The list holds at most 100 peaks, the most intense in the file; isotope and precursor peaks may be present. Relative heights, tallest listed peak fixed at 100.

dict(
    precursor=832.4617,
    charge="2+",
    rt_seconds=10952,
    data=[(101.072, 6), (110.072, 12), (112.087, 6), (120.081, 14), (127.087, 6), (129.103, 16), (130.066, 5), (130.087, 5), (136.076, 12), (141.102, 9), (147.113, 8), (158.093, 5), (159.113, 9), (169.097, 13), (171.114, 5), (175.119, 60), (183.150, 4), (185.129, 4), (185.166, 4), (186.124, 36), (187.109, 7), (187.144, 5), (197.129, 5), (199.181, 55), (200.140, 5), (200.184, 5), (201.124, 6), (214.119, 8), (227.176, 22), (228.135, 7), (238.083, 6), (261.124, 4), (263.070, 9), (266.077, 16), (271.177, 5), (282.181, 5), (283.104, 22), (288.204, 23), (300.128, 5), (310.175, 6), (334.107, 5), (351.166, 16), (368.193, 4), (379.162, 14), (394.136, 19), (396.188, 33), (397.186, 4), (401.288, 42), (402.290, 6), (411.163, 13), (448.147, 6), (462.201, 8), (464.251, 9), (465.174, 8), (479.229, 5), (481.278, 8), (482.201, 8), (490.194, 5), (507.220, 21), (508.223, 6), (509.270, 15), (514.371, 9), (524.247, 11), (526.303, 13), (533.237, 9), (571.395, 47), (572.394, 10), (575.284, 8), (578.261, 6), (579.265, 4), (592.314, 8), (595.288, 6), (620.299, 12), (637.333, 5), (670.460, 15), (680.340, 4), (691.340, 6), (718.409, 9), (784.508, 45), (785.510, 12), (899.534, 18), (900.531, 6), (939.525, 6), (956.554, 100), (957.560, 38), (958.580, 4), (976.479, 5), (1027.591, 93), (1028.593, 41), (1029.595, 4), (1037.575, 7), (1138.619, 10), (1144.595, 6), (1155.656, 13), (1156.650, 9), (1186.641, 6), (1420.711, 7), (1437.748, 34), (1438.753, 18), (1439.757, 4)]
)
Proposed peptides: {"LLD[-18.0106]QGQAGDNVGILLR": 0.85, "another sequence or form": 0.15}
Explained intensity: 68%
Protein match: Elongation factor Tu (tuf1, Q79G84)
Protein positions: 267-282
Residues the ladder does not order: D3-G5
Interpreted peaks: y1 175.12; y2 288.20; y3 401.29; y4 514.37; y5 571.40; y6 670.46; y7 784.51; y8 899.53; y9 956.55; y10 1027.59; y11 1155.66; y14 1437.75; b2 227.18; b5 509.27; b6 637.33; y1-17 158.09; y2-17 271.18; y9-17 939.53; y11-17 1138.62; y14-17 1420.71; b6-17 620.30; b7-17 691.34; a2 199.18; a5 481.28; GI internal 171.11; NV-28 internal 186.12; NV internal 214.12; D[-18.0106]QG internal 283.10; LD[-18.0106]QG internal 396.19; D[-18.0106]QGQ internal 411.16; imm Q 101.07; imm R-17 112.09; a2 isotope 200.18; y3 isotope 402.29; y5 isotope 572.39; y7 isotope 785.51; y8 isotope 900.53; y9 isotope 957.56; y10 isotope 1028.59; y10 2nd isotope 1029.60; y11 isotope 1156.65; y14 isotope 1438.75; y14 2nd isotope 1439.76

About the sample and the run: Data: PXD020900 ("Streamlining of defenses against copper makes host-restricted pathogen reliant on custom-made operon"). Sample species: Bordetella bronchiseptica. French press lysis; ultracentrifugation into soluble and insoluble fractions; short SDS-PAGE stacking, one gel slice per sample, in-gel trypsin digestion; nanoLC C18 500 mm, 170 min gradient; Q Exactive HCD top-15 DDA. Sample conditions: material: cells; medium: Stainer-Scholte medium. Digestion was done with trypsin. Measured on Q Exactive.